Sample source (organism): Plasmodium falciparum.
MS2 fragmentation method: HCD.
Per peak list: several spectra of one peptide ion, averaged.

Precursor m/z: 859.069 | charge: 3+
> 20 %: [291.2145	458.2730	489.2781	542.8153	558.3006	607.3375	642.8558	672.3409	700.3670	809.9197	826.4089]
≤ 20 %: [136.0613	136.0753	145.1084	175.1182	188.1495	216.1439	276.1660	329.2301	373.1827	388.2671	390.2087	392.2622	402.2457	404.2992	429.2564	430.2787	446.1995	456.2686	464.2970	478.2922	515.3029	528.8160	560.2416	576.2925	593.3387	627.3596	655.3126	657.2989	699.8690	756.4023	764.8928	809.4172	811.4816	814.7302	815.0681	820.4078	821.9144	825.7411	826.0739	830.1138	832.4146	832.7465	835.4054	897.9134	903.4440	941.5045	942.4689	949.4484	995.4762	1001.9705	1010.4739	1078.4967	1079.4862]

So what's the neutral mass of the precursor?
In daltons, 2574.185, from (m/z − 1.00728) × 3.

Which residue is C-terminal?
R (arginine).

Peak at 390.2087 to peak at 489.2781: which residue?
A difference of 99.0694 is observed; it matches valine (V), residue mass 99.0684.

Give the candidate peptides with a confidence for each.
(+144.10)-AIEPQK(+144.10)EEADENYNS(+79.97)VNTR
Est. probability: 0.99

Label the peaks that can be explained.
175.1182 [y1], 276.1660 [y2], 390.2087 [y3], 489.2781 [y4], 216.1439 [b1], 329.2301 [b2], 458.2730 [b3], 478.2922 [b6(2+)], 542.8153 [b7(2+)], 607.3375 [b8(2+)], 642.8558 [b9(2+)], 700.3670 [b10(2+)], 764.8928 [b11(2+)], 821.9144 [b12(2+)], 903.4440 [b13(2+)], 373.1827 [y3-17], 558.3006 [y5-98], 672.3409 [y6-98], 835.4054 [y7-98], 949.4484 [y8-98], 1078.4967 [y9-98], 897.9134 [y14-98(2+)], 1010.4739 [y16-98(2+)], 188.1495 [a1], 430.2787 [a3], 826.4089 [p-98(3+)], 402.2457 [internal-K(+144.10)E], 627.3596 [internal-EPQK(+144.10)], 756.4023 [internal-PQK(+144.10)EE], 136.0753 [immonium Y], 145.1084 [whole tag], 1079.4862 [y9-98 iso1]

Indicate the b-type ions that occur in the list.
b1, b2, b3, b6, b7, b8, b9, b10, b11, b12 and b13.

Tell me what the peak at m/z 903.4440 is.
You are looking at b13(2+) at m/z 903.4440, which corresponds to the first 13 residues (AIEPQKEEADENY), charge 2+.